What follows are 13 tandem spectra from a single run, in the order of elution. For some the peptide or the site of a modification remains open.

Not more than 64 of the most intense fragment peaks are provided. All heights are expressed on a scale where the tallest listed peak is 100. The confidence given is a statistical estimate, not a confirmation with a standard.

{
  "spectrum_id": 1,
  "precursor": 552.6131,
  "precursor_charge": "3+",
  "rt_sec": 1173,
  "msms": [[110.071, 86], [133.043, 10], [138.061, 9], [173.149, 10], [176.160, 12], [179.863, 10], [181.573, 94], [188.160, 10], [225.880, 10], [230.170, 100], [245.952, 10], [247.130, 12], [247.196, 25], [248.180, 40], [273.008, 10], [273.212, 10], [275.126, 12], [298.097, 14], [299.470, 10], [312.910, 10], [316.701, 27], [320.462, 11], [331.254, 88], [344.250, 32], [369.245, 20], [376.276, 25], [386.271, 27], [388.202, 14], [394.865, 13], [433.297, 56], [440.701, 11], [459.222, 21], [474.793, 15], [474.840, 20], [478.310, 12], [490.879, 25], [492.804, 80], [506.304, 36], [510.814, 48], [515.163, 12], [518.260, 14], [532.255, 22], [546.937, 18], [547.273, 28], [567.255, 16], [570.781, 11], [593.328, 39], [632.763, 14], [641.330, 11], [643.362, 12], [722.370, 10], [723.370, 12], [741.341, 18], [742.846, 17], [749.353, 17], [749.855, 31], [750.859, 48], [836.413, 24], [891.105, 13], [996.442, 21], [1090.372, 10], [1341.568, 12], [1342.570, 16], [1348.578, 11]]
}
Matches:
- (+229.16)-RHHC(+57.02)NEC(+57.02)GK(+229.16) (high)
Mods: a TMT 6/10/11-plex tag on the N-terminus, carbamidomethylation on C4, carbamidomethylation on C7 and a TMT 6/10/11-plex tag on K9
Mass error: -0.7 ppm
Source protein: Zinc finger and SCAN domain-containing protein 26 (Zscan26, Q5RJ54)
Residues: 381-389
Organism: Mus musculus
Measured neutral mass: 1654.817 Da
Fragment matches: 376.276 = y1+, 433.297 = y2+, 593.328 = y3+, 722.370 = y4+, 836.413 = y5+, 996.442 = y6+, 567.255 = y7++, 386.271 = b1+, 532.255 = b6++, 506.304 = b2-NH3+, 643.362 = b3-NH3+, 459.222 = b5-NH3++, 546.937 = prec-NH3+++, 110.071 = Imm-H, 133.043 = Imm-C(cam), 230.170 = intact tag, 547.273 = prec-NH3+++ iso1

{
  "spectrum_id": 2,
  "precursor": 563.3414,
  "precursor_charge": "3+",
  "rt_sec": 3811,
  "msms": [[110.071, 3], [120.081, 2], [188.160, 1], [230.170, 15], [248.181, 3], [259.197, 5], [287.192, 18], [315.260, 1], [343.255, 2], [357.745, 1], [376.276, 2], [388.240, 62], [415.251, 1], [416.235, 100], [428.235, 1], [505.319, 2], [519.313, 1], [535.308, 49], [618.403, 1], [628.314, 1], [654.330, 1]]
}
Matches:
- (+229.16)-RAATLAQELEK(+229.16) (fairly high)
Mods: a TMT 6/10/11-plex tag on the N-terminus and a TMT 6/10/11-plex tag on K11
Mass error: -0.6 ppm
Source protein: Structural maintenance of chromosomes protein 1A (Smc1a, Q9CU62)
Residues: 385-395
Organism: Mus musculus
Measured neutral mass: 1687.002 Da
Fragment matches: 376.276 = y1+, 505.319 = y2+, 618.403 = y3+, 230.170 = intact tag

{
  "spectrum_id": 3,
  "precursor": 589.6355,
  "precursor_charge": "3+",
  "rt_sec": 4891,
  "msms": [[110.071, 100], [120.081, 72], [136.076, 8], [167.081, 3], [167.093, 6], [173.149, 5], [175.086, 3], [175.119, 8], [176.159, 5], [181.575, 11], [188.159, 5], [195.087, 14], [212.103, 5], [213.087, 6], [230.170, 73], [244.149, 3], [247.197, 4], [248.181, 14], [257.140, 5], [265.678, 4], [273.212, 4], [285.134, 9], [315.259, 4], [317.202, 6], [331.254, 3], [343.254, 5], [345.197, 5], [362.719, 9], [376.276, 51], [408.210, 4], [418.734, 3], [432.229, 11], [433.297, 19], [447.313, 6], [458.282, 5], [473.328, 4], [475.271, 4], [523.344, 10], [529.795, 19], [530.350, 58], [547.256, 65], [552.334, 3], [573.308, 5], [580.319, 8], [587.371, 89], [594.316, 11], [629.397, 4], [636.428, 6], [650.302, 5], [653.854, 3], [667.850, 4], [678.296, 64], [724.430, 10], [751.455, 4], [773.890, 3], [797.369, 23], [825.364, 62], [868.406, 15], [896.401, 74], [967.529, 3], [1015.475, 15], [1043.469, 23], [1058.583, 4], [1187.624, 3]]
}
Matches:
- (+229.16)-SDDMFAFHGPGK(+229.16) (high)
Mods: a TMT 6/10/11-plex tag on the N-terminus and a TMT 6/10/11-plex tag on K12
Mass error: -0.9 ppm
Source protein: E3 SUMO-protein ligase RanBP2 (Ranbp2, Q9ERU9)
Residues: 1122-1133
Organism: Mus musculus
Measured neutral mass: 1765.885 Da
Fragment matches: 376.276 = y1+, 433.297 = y2+, 530.350 = y3+, 265.678 = y3++, 587.371 = y4+, 724.430 = y5+, 362.719 = y5++, 317.202 = b1+, 432.229 = b2+, 547.256 = b3+, 678.296 = b4+, 825.364 = b5+, 896.401 = b6+, 1043.469 = b7+, 650.302 = a4+, 797.369 = a5+, 868.406 = a6+, 1015.475 = a7+, 167.093 = internal-HG-CO, 195.087 = internal-HG, 212.103 = internal-GPG, 257.140 = internal-FH-CO, 285.134 = internal-FH, 110.071 = Imm-H, 120.081 = Imm-F, 230.170 = intact tag

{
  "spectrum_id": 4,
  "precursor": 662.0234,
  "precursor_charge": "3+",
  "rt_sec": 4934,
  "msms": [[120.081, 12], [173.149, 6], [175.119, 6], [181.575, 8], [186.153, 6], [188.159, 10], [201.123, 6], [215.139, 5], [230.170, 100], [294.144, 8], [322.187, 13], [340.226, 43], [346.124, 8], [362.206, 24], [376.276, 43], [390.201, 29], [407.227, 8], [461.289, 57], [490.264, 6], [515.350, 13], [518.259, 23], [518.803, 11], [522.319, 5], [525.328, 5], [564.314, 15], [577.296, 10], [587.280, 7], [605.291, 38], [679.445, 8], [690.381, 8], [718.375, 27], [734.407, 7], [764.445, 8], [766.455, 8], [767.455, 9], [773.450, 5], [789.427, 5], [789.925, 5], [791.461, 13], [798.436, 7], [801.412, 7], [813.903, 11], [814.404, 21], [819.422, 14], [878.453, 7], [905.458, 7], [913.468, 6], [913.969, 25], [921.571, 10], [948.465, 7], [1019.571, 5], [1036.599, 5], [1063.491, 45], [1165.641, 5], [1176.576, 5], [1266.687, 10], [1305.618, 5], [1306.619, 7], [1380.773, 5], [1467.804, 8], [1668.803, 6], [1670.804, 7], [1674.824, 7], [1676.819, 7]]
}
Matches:
- (+229.16)-C(+57.02)QSLTEDLEFRK(+229.16) (high)
Mods: a TMT 6/10/11-plex tag on the N-terminus, carbamidomethylation on C1 and a TMT 6/10/11-plex tag on K12
Mass error: -0.9 ppm
Source protein: Lamin-B1 (Lmnb1, P14733)
Residues: 199-210
Organism: Mus musculus
Measured neutral mass: 1983.048 Da
Fragment matches: 376.276 = y1+, 679.445 = y3+, 340.226 = y3++, 921.571 = y5+, 461.289 = y5++, 1036.599 = y6+, 518.803 = y6++, 1165.641 = y7+, 1266.687 = y8+, 390.201 = b1+, 518.259 = b2+, 605.291 = b3+, 718.375 = b4+, 819.422 = b5+, 948.465 = b6+, 1063.491 = b7+, 1176.576 = b8+, 1305.618 = b9+, 515.350 = y2-NH3+, 791.461 = y4-NH3+, 1019.571 = y6-NH3+, 789.427 = y11-NH3++, 587.280 = b3-H2O+, 801.412 = b5-H2O+, 362.206 = a1+, 490.264 = a2+, 577.296 = a3+, 690.381 = a4+, 201.123 = internal-SL, 215.139 = internal-LT, 346.124 = internal-TED, 120.081 = Imm-F, 230.170 = intact tag, 789.925 = y11-NH3++ iso1, 1306.619 = b9+ iso1

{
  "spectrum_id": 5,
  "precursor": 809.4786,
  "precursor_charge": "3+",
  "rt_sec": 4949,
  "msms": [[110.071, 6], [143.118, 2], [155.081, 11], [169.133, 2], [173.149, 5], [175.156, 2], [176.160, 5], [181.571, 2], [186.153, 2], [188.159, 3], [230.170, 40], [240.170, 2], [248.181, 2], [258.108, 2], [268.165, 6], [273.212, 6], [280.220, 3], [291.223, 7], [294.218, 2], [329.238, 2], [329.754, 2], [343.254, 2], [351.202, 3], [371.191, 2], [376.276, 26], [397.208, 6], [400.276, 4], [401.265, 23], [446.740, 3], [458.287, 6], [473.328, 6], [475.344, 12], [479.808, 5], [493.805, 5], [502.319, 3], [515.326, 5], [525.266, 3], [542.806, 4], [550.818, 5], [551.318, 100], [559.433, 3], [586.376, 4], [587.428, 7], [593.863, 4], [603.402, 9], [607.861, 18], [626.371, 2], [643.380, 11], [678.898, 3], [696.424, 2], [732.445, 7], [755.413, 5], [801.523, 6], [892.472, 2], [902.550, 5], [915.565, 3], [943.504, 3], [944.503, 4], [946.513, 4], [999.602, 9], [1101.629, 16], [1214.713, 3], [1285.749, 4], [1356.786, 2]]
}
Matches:
- (+229.16)-K(+229.16)VDNADLAAAPGLEQVK(+229.16) (high)
Mods: a TMT 6/10/11-plex tag on the N-terminus, a TMT 6/10/11-plex tag on K1 and a TMT 6/10/11-plex tag on K17
Mass error: -0.4 ppm
Measured neutral mass: 2425.414 Da
Fragment matches: 376.276 = y1+, 475.344 = y2+, 603.402 = y3+, 732.445 = y4+, 902.550 = y6+, 999.602 = y7+, 587.428 = b1+, 294.218 = b1++, 801.523 = b3+, 401.265 = b3++, 915.565 = b4+, 458.287 = b4++, 493.805 = b5++, 1101.629 = b6+, 551.318 = b6++, 1214.713 = b7+, 607.861 = b7++, 1285.749 = b8+, 643.380 = b8++, 1356.786 = b9+, 678.898 = b9++, 586.376 = y3-NH3+, 542.806 = b6-NH3++, 559.433 = a1+, 155.081 = internal-PG, 258.108 = internal-EQ, 268.165 = internal-PGL, 371.191 = internal-LEQ, 397.208 = internal-PGLE, 525.266 = internal-PGLEQ, 230.170 = intact tag

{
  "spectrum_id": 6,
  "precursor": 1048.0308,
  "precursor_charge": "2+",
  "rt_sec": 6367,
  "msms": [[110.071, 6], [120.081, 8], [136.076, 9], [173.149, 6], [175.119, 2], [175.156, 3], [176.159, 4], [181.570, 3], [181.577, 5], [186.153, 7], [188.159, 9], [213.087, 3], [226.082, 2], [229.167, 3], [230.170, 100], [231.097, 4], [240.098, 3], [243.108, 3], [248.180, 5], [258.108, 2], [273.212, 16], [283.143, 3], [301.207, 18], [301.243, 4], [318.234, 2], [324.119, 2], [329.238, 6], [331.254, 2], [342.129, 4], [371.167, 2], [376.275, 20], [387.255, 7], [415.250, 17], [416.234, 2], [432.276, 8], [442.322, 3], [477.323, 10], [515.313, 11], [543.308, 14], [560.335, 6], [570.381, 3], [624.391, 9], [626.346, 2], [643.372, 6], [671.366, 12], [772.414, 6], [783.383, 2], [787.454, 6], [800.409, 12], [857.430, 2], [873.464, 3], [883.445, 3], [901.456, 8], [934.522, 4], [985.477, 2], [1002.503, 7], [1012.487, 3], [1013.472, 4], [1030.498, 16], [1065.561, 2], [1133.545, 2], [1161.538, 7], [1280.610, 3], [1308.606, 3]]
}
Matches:
- (+229.16)-ANQQETEMFYFTK(+229.16) (high)
Mods: a TMT 6/10/11-plex tag on the N-terminus and a TMT 6/10/11-plex tag on K13
Mass error: -1.3 ppm
Source protein: SLIT-ROBO Rho GTPase-activating protein 3 (Srgap3, Q812A2)
Residues: 430-442
Organism: Mus musculus
Measured neutral mass: 2094.047 Da
Fragment matches: 376.275 = y1+, 477.323 = y2+, 624.391 = y3+, 787.454 = y4+, 934.522 = y5+, 1065.561 = y6+, 301.207 = b1+, 415.250 = b2+, 543.308 = b3+, 671.366 = b4+, 800.409 = b5+, 901.456 = b6+, 1030.498 = b7+, 1161.538 = b8+, 1308.606 = b9+, 783.383 = b5-NH3+, 883.445 = b6-H2O+, 1012.487 = b7-H2O+, 1013.472 = b7-NH3+, 273.212 = a1+, 387.255 = a2+, 515.313 = a3+, 643.372 = a4+, 772.414 = a5+, 873.464 = a6+, 1002.503 = a7+, 1133.545 = a8+, 1280.610 = a9+, 213.087 = internal-ET-H2O, 231.097 = internal-ET, 240.098 = internal-QE-H2O, 243.108 = internal-NQ, 258.108 = internal-QE, 371.167 = internal-NQQ, 120.081 = Imm-F, 136.076 = Imm-Y, 230.170 = intact tag

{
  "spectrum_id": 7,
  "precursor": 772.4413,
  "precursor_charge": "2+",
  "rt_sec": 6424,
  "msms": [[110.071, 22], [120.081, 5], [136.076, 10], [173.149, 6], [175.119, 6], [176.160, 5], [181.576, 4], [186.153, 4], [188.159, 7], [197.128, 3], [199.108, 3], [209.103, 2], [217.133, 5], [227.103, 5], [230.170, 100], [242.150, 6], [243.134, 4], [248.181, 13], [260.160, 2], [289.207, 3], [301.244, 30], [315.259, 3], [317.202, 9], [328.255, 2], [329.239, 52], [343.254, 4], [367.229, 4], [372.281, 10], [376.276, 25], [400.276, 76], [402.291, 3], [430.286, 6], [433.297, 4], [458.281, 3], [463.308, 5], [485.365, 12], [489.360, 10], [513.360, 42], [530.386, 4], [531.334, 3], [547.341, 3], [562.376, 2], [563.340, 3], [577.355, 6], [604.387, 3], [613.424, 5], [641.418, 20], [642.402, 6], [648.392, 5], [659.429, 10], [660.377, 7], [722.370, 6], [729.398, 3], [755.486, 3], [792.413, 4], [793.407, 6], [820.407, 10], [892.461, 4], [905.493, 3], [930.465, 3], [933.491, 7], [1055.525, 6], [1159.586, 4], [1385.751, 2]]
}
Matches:
- (+229.16)-YGLVDDLYK(+229.16) (very low)
- (+229.16)-YGLVDDYLK(+229.16) (very low)
Measured neutral mass: 1542.868 Da
Fragment matches (first sequence): 376.276 = y1+, 563.340 = b3+, 892.461 = b6+, 136.076 = Imm-Y, 230.170 = intact tag

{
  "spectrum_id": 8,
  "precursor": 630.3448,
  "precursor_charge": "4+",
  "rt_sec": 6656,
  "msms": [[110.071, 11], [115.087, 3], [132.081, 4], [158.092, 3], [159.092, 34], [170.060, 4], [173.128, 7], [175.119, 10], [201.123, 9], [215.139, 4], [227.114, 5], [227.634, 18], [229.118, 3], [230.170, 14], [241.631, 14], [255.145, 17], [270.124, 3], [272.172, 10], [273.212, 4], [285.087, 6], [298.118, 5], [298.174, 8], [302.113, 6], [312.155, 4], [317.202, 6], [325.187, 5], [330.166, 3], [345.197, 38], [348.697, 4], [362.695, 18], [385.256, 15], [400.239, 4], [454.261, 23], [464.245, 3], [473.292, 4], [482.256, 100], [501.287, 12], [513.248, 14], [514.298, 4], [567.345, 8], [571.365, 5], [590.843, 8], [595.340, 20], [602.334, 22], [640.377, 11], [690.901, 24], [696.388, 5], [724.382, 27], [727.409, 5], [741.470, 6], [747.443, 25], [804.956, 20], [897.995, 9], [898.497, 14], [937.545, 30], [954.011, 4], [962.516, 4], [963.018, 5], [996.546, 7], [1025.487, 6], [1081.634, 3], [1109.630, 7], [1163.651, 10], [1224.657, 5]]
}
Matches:
- (+229.16)-DHLEWDLTVSRPLNVELPR (high)
Mods: a TMT 6/10/11-plex tag on the N-terminus
Mass error: -1.7 ppm
Source protein: Protein-serine O-palmitoleoyltransferase porcupine (Porcn, Q9JJJ7)
Residues: 278-296
Organism: Mus musculus
Measured neutral mass: 2517.350 Da
Fragment matches: 175.119 = y1+, 272.172 = y2+, 385.256 = y3+, 514.298 = y4+, 727.409 = y6+, 937.545 = y8+, 590.843 = y10++, 640.377 = y11++, 690.901 = y12++, 747.443 = y13++, 804.956 = y14++, 897.995 = y15++, 962.516 = y16++, 345.197 = b1+, 482.256 = b2+, 241.631 = b2++, 595.340 = b3+, 298.174 = b3++, 724.382 = b4+, 362.695 = b4++, 1025.487 = b6+, 513.248 = b6++, 158.092 = y1-NH3+, 255.145 = y2-NH3+, 1163.651 = y10-NH3+, 954.011 = y16-NH3++, 464.245 = b2-H2O+, 317.202 = a1+, 454.261 = a2+, 567.345 = a3+, 696.388 = a4+, 173.128 = internal-TV-CO, 201.123 = internal-TV, 215.139 = internal-LT, 229.118 = internal-DL, 302.113 = internal-WD, 312.155 = internal-DLT-H2O, 325.187 = internal-PLN, 330.166 = internal-DLT, 110.071 = Imm-H, 159.092 = Imm-W, 230.170 = intact tag, 898.497 = y15++ iso1, 963.018 = y16++ iso1

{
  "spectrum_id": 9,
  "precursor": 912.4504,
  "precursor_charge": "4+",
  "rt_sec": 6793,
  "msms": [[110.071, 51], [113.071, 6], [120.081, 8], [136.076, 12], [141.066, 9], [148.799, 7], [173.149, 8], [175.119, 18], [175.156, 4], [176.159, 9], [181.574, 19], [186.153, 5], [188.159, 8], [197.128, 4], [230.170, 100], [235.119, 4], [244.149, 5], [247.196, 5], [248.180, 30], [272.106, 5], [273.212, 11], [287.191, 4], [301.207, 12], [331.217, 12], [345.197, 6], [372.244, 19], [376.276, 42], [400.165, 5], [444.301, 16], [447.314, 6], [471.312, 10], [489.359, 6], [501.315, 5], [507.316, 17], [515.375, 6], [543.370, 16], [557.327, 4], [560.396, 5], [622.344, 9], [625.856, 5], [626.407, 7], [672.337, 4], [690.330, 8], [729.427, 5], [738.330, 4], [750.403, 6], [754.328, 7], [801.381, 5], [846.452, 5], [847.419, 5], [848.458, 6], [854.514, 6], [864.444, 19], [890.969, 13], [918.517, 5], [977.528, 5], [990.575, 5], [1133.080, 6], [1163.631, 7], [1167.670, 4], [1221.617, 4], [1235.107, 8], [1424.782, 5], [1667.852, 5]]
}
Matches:
- (+229.16)-TLVM(+15.99)LDEQGEQLDRVEEGMNHINQDMK(+229.16) (fairly high)
Mods: a TMT 6/10/11-plex tag on the N-terminus, oxidation on M4 and a TMT 6/10/11-plex tag on K27
Mass error: -3.2 ppm
Source protein: Isoform 2 of Synaptosomal-associated protein 25 (Snap25, P60879-2)
Residues: 46-72
Organism: Mus musculus
Measured neutral mass: 3645.772 Da
Fragment matches: 376.276 = y1+, 507.316 = y2+, 622.344 = y3+, 750.403 = y4+, 864.444 = y5+, 977.528 = y6+, 331.217 = b1+, 444.301 = b2+, 543.370 = b3+, 918.517 = b6+, 847.419 = y5-NH3+, 626.407 = b4-CH4SO+, 854.514 = b6-CH4SO+, 515.375 = a3+, 110.071 = Imm-H, 230.170 = intact tag

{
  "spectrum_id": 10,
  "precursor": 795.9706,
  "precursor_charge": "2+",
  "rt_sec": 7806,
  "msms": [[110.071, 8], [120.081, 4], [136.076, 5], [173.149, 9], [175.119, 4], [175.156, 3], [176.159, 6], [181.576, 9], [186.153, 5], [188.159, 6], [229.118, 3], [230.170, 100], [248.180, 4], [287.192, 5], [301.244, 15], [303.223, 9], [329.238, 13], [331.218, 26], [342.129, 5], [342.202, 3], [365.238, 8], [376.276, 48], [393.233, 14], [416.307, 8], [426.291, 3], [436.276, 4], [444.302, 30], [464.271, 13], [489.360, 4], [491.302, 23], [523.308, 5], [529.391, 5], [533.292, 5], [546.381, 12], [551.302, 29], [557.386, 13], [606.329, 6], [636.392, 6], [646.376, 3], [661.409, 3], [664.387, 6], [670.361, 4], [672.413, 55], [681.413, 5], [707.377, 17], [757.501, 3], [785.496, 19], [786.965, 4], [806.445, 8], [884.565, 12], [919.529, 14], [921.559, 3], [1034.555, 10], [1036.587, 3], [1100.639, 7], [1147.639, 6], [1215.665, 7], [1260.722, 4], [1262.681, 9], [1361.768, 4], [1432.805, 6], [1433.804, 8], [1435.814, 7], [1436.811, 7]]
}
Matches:
- (+229.16)-TLIDLVTDDK(+229.16) (high)
Mods: a TMT 6/10/11-plex tag on the N-terminus and a TMT 6/10/11-plex tag on K10
Mass error: -1.0 ppm
Source protein: Zinc finger E-box-binding homeobox 2 (Zeb2, Q9R0G7)
Residues: 561-570
Organism: Mus musculus
Measured neutral mass: 1589.927 Da
Fragment matches: 376.276 = y1+, 491.302 = y2+, 606.329 = y3+, 707.377 = y4+, 806.445 = y5+, 919.529 = y6+, 1034.555 = y7+, 1147.639 = y8+, 1260.722 = y9+, 331.218 = b1+, 444.302 = b2+, 557.386 = b3+, 672.413 = b4+, 785.496 = b5+, 884.565 = b6+, 1100.639 = b8+, 1215.665 = b9+, 426.291 = b2-H2O+, 303.223 = a1+, 416.307 = a2+, 529.391 = a3+, 757.501 = a5+, 786.965 = prec-H2O++, 229.118 = internal-ID, 342.202 = internal-LID, 230.170 = intact tag

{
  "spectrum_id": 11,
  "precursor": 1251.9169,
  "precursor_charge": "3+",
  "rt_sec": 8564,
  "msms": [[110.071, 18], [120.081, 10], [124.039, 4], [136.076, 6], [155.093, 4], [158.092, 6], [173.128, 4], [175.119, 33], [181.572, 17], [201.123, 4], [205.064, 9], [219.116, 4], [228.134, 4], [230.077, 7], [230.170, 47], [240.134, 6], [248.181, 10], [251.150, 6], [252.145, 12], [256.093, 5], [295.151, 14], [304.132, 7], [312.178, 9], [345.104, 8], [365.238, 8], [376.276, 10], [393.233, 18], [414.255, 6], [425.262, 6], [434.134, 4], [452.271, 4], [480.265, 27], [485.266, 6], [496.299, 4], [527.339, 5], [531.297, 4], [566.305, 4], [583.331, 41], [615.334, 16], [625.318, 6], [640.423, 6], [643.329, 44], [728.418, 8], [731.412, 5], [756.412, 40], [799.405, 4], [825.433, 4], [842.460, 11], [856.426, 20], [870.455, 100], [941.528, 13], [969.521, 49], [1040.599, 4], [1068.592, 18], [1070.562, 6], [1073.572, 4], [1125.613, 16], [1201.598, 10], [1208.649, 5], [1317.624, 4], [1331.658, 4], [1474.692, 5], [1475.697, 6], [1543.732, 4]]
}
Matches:
- (+229.16)-YSYLNVVGM(+15.99)VGSIDNDFC(+57.02)GTDMTIGTDSALHR (fairly high)
Mods: a TMT 6/10/11-plex tag on the N-terminus, oxidation on M9 and carbamidomethylation on C18
Mass error: -0.9 ppm
Source protein: ATP-dependent 6-phosphofructokinase, platelet type (Pfkp, Q9WUA3)
Residues: 161-192
Organism: Mus musculus
Measured neutral mass: 3752.729 Da
Fragment matches: 175.119 = y1+, 312.178 = y2+, 425.262 = y3+, 496.299 = y4+, 583.331 = y5+, 799.405 = y7+, 856.426 = y8+, 1070.562 = y10+, 1201.598 = y11+, 1474.692 = y14+, 393.233 = b1+, 480.265 = b2+, 643.329 = b3+, 756.412 = b4+, 870.455 = b5+, 969.521 = b6+, 1068.592 = b7+, 1125.613 = b8+, 158.092 = y1-NH3+, 295.151 = y2-NH3+, 566.305 = y5-NH3+, 625.318 = b3-H2O+, 1208.649 = b9-CH4SO+, 365.238 = a1+, 452.271 = a2+, 615.334 = a3+, 728.418 = a4+, 842.460 = a5+, 941.528 = a6+, 1040.599 = a7+, 173.128 = internal-SI-CO, 201.123 = internal-SI, 205.064 = internal-GM(+15.99), 228.134 = internal-LN, 230.077 = internal-DN, 251.150 = internal-LH, 304.132 = internal-VGM(+15.99), 345.104 = internal-DND, 434.134 = internal-C(+57.02)GTD, 110.071 = Imm-H, 120.081 = Imm-F, 136.076 = Imm-Y, 230.170 = intact tag, 1475.697 = y14+ iso1

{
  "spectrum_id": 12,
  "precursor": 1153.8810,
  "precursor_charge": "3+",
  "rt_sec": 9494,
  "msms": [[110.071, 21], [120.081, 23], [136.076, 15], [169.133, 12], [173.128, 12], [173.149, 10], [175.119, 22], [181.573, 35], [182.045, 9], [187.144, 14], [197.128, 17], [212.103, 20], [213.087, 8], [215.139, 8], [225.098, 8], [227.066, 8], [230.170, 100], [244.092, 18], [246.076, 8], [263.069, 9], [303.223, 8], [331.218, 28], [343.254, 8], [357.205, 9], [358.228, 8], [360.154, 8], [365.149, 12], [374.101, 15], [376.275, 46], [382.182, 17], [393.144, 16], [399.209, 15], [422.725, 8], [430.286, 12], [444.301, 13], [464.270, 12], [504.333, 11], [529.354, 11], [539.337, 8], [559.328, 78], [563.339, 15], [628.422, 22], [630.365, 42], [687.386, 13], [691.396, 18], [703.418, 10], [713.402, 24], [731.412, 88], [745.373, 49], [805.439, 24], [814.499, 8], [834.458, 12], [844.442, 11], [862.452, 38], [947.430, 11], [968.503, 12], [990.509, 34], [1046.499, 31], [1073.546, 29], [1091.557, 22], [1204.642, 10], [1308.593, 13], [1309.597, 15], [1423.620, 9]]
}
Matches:
- (+229.16)-TLDATMQTLQDM(+15.99)LTVEDFDVSDAFQHSR (high)
Mods: a TMT 6/10/11-plex tag on the N-terminus and oxidation on M12
Mass error: +1.1 ppm
Source protein: SLIT-ROBO Rho GTPase-activating protein 3 (Srgap3, Q812A2)
Residues: 379-406
Organism: Mus musculus
Measured neutral mass: 3458.621 Da
Fragment matches: 175.119 = y1+, 399.209 = y3+, 745.373 = y6+, 947.430 = y8+, 1046.499 = y9+, 1308.593 = y11+, 1423.620 = y12+, 331.218 = b1+, 444.301 = b2+, 559.328 = b3+, 630.365 = b4+, 731.412 = b5+, 862.452 = b6+, 990.509 = b7+, 1091.557 = b8+, 1204.642 = b9+, 382.182 = y3-NH3+, 713.402 = b5-H2O+, 844.442 = b6-H2O+, 1073.546 = b8-H2O+, 303.223 = a1+, 703.418 = a5+, 834.458 = a6+, 187.144 = internal-TL-CO, 197.128 = internal-TL-H2O, 215.139 = internal-TL, 225.098 = internal-HS, 244.092 = internal-QD, 263.069 = internal-DM(+15.99), 110.071 = Imm-H, 120.081 = Imm-F, 230.170 = intact tag, 1309.597 = y11+ iso1

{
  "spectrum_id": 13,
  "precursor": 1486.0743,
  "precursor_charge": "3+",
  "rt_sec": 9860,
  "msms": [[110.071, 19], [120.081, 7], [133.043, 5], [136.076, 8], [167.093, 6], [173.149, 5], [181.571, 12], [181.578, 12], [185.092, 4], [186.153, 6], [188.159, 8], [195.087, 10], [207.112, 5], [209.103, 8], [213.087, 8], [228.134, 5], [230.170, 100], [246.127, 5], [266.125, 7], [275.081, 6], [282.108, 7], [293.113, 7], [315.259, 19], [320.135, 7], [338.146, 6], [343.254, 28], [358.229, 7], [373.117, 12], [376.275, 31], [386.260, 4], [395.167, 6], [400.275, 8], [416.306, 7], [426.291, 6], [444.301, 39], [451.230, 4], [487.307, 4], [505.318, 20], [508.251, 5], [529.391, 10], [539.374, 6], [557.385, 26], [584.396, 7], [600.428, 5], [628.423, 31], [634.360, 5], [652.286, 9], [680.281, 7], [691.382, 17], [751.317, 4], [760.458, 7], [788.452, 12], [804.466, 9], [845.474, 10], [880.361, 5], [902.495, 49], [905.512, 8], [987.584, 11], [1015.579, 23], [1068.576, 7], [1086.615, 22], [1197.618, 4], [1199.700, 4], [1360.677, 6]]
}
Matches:
- (+229.16)-LTLAC(+57.02)GGIALNSFDDLNPDC(+57.02)LGHAELVYEYTLGEEK(+229.16) (high)
Mods: a TMT 6/10/11-plex tag on the N-terminus, carbamidomethylation on C5, carbamidomethylation on C20 and a TMT 6/10/11-plex tag on K36
Mass error: -0.2 ppm
Source protein: T-complex protein 1 subunit zeta (Cct6a, Q52KG9)
Residues: 324-359
Organism: Mus musculus
Measured neutral mass: 4455.201 Da
Fragment matches: 376.275 = y1+, 505.318 = y2+, 634.360 = y3+, 691.382 = y4+, 804.466 = y5+, 905.512 = y6+, 1068.576 = y7+, 1197.618 = y8+, 1360.677 = y9+, 343.254 = b1+, 444.301 = b2+, 557.385 = b3+, 628.423 = b4+, 788.452 = b5+, 845.474 = b6+, 902.495 = b7+, 1015.579 = b8+, 1086.615 = b9+, 1199.700 = b10+, 487.307 = y2-H2O+, 426.291 = b2-H2O+, 539.374 = b3-H2O+, 315.259 = a1+, 416.306 = a2+, 529.391 = a3+, 600.428 = a4+, 760.458 = a5+, 987.584 = a8+, 167.093 = internal-GH-CO, 185.092 = internal-PD-CO, 195.087 = internal-GH, 209.103 = internal-HA, 213.087 = internal-PD, 228.134 = internal-LN, 266.125 = internal-GHA, 275.081 = internal-C(+57.02)GG, 293.113 = internal-YE, 320.135 = internal-HAE-H2O, 338.146 = internal-HAE, 373.117 = internal-PDC(+57.02), 395.167 = internal-GHAE, 451.230 = internal-HAEL, 680.281 = internal-PDC(+57.02)LGH, 110.071 = Imm-H, 120.081 = Imm-F, 133.043 = Imm-C(cam), 136.076 = Imm-Y, 230.170 = intact tag

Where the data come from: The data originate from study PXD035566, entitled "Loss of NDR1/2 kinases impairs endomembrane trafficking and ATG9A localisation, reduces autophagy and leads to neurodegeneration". The sample originates from Mus musculus. Conditions of this sample: strain: C57BL/6J background; material: hippocampus; time: postnatal day 20; extract: total proteome (phospho-enrichment flow-through), high-pH reversed-phase fraction; tmt mix: 5 control and 5 Ndr1/2 double knockout hippocampi; fraction: high-pH fraction 4. The proteins had been digested by trypsin. Acquired on Orbitrap Eclipse with HCD.